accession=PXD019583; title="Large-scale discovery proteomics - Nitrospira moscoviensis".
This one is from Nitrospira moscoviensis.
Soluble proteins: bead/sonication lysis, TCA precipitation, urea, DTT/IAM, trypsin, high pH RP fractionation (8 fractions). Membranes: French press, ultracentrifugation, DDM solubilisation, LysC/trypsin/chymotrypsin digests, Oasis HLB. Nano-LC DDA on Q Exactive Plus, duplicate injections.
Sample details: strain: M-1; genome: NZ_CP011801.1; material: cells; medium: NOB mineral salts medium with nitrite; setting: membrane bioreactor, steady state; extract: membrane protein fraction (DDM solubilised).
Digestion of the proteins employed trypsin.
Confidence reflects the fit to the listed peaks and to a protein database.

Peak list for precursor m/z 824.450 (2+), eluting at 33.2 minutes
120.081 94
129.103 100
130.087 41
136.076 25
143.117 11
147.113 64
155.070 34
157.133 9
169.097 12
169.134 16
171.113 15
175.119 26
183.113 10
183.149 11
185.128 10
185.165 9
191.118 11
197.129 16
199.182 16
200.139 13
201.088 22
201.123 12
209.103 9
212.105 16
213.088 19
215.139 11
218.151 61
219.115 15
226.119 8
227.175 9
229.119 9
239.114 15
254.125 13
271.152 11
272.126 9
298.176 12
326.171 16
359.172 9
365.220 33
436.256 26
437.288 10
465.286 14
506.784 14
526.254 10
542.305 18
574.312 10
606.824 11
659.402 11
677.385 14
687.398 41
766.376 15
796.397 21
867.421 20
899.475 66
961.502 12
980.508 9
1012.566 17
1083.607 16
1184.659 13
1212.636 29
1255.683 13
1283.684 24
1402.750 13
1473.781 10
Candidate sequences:
  NRVGFLPDIAEAFAK (0.99)
Mods: none; Elemental formula: C76H118N20O21; Calculated mass: 1646.8780 Da; Matched intensity: 67%; Bonds covered: 10 of 14; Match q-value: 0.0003; Neutral mass: 1646.885 Da
What each peak is: 120.081 = immonium F; 129.103 = y1-H2O+; 130.087 = y1-NH3+; 147.113 = y1+; 157.133 = internal IA-CO; 185.128 = internal IA; 191.118 = internal AF-CO; 200.139 = y2-H2O+; 201.088 = internal AE; 201.123 = y2-NH3+; 213.088 = internal PD; 218.151 = y2+; 219.115 = internal AF; 229.119 = internal DI; 254.125 = b2-NH3+; 271.152 = b2+; 272.126 = internal AEA; 326.171 = internal LPD; 365.220 = y3+; 436.256 = y4+; 506.784 = b9++; 526.254 = internal PDIAE; 542.305 = b10++; 574.312 = b5+; 606.824 = b11++; 659.402 = a6+; 687.398 = b6+; 899.475 = b8+; 961.502 = y9+; 1012.566 = b9+; 1083.607 = b10+; 1212.636 = b11+; 1255.683 = a12+; 1283.684 = b12+